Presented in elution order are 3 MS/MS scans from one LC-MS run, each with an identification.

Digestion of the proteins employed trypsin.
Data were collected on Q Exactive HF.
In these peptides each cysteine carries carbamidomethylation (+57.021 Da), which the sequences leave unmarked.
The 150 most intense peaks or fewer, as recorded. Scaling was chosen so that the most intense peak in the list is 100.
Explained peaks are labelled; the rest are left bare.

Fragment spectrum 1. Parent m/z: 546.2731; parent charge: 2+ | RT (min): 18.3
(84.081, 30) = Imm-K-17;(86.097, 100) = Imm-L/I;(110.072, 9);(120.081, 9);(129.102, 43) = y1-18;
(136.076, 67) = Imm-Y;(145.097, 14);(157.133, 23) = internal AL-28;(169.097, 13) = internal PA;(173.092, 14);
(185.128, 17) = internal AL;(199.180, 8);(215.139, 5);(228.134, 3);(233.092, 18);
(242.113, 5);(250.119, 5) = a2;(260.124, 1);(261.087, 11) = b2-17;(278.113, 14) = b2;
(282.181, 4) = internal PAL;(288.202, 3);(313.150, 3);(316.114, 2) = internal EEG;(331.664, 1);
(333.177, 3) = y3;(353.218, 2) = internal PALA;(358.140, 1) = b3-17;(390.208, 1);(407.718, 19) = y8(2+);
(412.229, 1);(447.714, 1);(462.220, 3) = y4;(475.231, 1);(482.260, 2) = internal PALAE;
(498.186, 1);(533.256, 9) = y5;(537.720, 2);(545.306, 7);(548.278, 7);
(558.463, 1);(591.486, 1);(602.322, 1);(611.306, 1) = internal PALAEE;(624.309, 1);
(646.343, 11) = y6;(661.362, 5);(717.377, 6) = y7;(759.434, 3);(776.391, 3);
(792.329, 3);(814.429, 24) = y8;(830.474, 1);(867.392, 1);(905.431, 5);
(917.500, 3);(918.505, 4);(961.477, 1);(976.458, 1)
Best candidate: YNPALAEEGK
Probability: 99%
Mods: none
Precursor error: +2.0 ppm
Intensity explained: 73%
Bond coverage: 6 of 9
Neutral mass: 1090.532 Da

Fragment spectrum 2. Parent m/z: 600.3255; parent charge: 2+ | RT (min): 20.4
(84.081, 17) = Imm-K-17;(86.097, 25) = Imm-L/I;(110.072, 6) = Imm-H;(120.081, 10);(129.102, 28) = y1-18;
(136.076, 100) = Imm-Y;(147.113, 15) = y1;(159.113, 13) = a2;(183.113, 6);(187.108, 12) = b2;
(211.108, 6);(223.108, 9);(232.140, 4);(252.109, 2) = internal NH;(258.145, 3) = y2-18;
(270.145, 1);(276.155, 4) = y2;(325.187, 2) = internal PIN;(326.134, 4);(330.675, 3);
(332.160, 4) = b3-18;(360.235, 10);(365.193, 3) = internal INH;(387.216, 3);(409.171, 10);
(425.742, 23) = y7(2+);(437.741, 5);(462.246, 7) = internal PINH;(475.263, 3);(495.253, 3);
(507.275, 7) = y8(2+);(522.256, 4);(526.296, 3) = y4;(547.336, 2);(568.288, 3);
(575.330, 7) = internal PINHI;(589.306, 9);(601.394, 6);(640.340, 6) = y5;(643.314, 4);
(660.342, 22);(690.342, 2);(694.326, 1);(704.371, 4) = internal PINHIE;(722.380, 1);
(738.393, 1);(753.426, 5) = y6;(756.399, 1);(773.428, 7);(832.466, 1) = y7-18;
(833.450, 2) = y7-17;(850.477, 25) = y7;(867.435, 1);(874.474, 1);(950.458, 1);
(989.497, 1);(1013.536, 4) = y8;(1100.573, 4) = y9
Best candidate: VSYPINHIEK
Probability: 99%
Mods: none
Precursor error: +1.5 ppm
Intensity explained: 70%
Bond coverage: 8 of 9
Neutral mass: 1198.636 Da

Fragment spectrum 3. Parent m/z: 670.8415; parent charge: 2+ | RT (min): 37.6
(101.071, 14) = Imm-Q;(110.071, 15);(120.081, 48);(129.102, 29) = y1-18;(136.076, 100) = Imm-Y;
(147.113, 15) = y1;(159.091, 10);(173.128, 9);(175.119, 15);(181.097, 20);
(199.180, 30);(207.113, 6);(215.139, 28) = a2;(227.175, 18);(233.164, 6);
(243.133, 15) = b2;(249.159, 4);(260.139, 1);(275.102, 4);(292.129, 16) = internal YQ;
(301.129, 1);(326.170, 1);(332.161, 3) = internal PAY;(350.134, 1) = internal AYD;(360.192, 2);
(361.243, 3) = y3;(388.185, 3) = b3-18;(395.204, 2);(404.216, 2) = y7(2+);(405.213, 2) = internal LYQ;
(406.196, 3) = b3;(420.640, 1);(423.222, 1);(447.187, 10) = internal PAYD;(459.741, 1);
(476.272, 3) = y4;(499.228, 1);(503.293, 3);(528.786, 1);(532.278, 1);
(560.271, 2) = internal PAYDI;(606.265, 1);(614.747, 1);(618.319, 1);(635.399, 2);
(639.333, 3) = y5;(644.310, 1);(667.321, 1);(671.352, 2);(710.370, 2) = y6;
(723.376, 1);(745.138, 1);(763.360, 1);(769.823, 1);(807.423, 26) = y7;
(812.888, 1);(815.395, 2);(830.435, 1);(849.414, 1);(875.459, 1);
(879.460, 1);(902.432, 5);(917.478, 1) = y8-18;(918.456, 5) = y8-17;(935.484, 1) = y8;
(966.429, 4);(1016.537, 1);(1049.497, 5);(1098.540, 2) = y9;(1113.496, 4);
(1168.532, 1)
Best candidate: ELYQPAYDITK
Probability: 99%
Mods: none
Precursor error: +1.8 ppm
Intensity explained: 54%
Bond coverage: 8 of 10
Neutral mass: 1339.668 Da